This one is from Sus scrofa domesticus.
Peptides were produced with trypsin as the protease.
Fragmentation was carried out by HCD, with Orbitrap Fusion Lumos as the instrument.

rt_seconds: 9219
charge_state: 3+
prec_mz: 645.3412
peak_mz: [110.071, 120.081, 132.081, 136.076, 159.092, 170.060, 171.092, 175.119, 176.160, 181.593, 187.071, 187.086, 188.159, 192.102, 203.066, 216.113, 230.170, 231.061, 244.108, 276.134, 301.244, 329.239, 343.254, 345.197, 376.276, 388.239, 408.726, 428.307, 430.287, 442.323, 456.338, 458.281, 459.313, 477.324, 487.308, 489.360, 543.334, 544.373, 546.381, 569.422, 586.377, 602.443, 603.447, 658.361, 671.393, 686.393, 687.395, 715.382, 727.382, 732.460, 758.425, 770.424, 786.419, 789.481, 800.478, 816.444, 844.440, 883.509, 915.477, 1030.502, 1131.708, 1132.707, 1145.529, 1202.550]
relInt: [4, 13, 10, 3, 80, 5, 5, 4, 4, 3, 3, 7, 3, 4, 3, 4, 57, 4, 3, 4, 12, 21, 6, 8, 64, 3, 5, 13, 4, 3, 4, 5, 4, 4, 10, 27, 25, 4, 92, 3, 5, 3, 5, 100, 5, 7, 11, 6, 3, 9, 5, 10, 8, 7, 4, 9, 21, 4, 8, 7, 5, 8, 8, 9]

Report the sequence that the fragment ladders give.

The uncharged mass of the precursor at m/z 645.3412 (3+) is 1933.002 Da.

y ladder from the C-terminus, baseline water + proton = 19.018:
y1 376.276: +357.258 = K(+229.16)
y2 489.360: +113.084 = L/I
y3 546.381: +57.021 = G
y4 732.460: +186.079 = W
y5 789.481: +57.021 = G
How far from the last y ion to MH+? 1144.53 = unidentified residues

b series, N-terminal residue first, counted from a proton (1.007):
b1 329.239: +328.232 = V with the terminal +229.16
b2 428.307: +99.068 = V
b3 543.334: +115.027 = D
b4 658.361: +115.027 = D
b5 844.440: +186.079 = W
b6 915.477: +71.037 = A
b7 1030.502: +115.025 = a gap consistent with D
b8 1145.529: +115.027 = D
b9 1202.550: +57.021 = G

Together the steps give (+229.16)-VVDDWA[115.025 Da]DGWGLK(+229.16), with each open stretch written as its mass. Read L as L or I.

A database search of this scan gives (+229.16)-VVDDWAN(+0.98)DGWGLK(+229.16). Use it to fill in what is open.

115.025 Da is N(+0.98), whose residues add up to 115.027.
Total: 1932.999 Da calculated, 1933.002 Da from the precursor.

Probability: 99%
Explained peaks: 376.276 (y1), 489.360 (y2), 546.381 (y3), 732.460 (y4), 789.481 (y5), 329.239 (b1), 428.307 (b2), 543.334 (b3), 658.361 (b4), 844.440 (b5), 915.477 (b6), 1030.502 (b7), 1145.529 (b8), 1202.550 (b9), 301.244 (a1), 816.444 (a5), 187.071 (int(AN(+0.98))), 203.066 (int(DD-CO)), 216.113 (int(GW-CO)), 231.061 (int(DD)), 244.108 (int(GW)), 159.092 (imm(W)), 230.170 (cleaved tag)